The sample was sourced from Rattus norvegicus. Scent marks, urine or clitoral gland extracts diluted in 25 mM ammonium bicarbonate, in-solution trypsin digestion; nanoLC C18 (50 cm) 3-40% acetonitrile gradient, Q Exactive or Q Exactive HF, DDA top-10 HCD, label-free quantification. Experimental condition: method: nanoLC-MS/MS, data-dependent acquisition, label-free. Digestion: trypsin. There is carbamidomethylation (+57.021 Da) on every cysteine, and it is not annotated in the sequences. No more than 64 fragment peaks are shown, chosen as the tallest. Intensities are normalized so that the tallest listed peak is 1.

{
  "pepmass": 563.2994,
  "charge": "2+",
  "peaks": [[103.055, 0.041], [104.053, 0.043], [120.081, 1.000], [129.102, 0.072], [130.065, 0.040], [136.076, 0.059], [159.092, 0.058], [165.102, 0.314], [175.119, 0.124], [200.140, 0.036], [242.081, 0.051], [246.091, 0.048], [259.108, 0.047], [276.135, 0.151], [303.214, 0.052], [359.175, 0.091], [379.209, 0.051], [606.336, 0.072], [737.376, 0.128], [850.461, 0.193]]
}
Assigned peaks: y1 +R at 175.12, y3 +FG at 379.21, y5 +NL at 606.34, y6 +M at 737.38, y7 +L at 850.46, b2 +FQ at 276.14, b2-NH3 at 259.11, int. MN at 246.09, int. LMN at 359.18, imm(M) at 104.05, imm(F) at 120.08
Top candidate: FQLMNLFGR, confident
Calculated mass: 1124.5801 Da; Intensity explained: 73%; Protein match: Alpha-2u globulin (Mup5, Q9JJI2); Taxon: Rattus norvegicus; Cleavage: one end was not made by the enzyme; Order taken from the database: F1-Q2, N5-L6, F7-G8